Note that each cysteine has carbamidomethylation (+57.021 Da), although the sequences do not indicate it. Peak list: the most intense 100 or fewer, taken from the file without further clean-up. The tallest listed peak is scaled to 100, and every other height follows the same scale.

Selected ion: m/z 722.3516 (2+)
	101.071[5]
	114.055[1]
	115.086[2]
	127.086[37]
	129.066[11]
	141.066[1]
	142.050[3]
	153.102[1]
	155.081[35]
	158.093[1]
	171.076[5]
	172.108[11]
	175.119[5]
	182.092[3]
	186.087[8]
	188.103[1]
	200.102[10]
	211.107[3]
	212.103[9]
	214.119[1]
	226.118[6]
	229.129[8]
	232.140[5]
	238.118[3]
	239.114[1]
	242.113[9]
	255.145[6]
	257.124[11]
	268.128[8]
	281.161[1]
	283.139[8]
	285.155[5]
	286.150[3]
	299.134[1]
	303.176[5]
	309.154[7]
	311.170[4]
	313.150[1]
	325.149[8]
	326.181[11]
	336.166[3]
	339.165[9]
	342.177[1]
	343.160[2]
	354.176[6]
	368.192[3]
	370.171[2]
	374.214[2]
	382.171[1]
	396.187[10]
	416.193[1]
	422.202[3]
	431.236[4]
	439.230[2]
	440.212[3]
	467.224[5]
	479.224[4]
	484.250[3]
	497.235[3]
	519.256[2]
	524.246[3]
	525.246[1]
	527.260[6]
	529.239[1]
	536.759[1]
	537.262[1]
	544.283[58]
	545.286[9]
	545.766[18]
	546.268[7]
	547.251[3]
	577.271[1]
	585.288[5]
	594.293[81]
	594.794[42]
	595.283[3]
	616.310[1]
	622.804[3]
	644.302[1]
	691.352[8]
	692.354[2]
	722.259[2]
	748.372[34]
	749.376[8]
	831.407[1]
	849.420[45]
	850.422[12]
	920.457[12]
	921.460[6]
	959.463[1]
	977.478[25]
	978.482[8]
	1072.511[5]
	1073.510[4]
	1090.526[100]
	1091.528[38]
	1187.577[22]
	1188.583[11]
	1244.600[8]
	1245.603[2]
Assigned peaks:
101.071 a2
127.086 GP-CO internal
129.066 b2
155.081 GP internal
158.093 y1-NH3
171.076 P[Oxidation]G internal
172.108 a3
175.119 y1
182.092 b3-H2O
200.102 b3
211.107 PP[Oxidation] internal
226.118 AGP internal
229.129 a4
232.140 y2
239.114 b4-H2O
242.113 P[Oxidation]GA internal
257.124 b4
268.128 GPP[Oxidation] internal
286.150 y3-NH3
303.176 y3
313.150 P[Oxidation]GAA internal
325.149 GPP[Oxidation]G internal
326.181 a5
336.166 b5-H2O
339.165 AGPP[Oxidation] internal
343.160 P[Oxidation]GAT internal
354.176 b5
370.171 P[Oxidation]GAAG internal
374.214 y4
431.236 y5
439.230 a6
440.212 PP[Oxidation]GAT internal
467.224 b6
497.235 PP[Oxidation]GATG internal
524.246 b7
525.246 b7 M+1
527.260 y6-NH3
536.759 y12-H2O++
537.262 y12-H2O++ M+1
544.283 y6
545.286 y6 M+1
545.766 y12++
546.268 y12++ M+1
547.251 P[Oxidation]GATGF internal
577.271 b8-H2O
585.288 y13-H2O++
594.293 y13++
594.794 y13++ M+1
595.283 b8
622.804 y14++
691.352 y7
692.354 y7 M+1
748.372 y8
749.376 y8 M+1
831.407 y9-H2O
849.420 y9
850.422 y9 M+1
920.457 y10
921.460 y10 M+1
959.463 y11-H2O
977.478 y11
978.482 y11 M+1
1072.511 y12-H2O
1073.510 y12-H2O M+1
1090.526 y12
1091.528 y12 M+1
1187.577 y13
1188.583 y13 M+1
1244.600 y14
1245.603 y14 M+1
Best candidate: GAAGPP[Oxidation]GATGFP[Oxidation]GAAGR - very high
Modified residues: oxidation on P6 and oxidation on P12
Bond coverage: 15 of 16
Source protein: Collagen alpha-1(I) chain (Col1a1, P11087)
Precursor neutral mass: 1442.689 Da
Order taken from the database: G1-A2

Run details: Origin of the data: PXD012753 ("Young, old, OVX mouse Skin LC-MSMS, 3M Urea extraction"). Source species: Mus musculus. Conditions of this sample: material: ventral skin; extract: urea extraction. MS used: Q Exactive.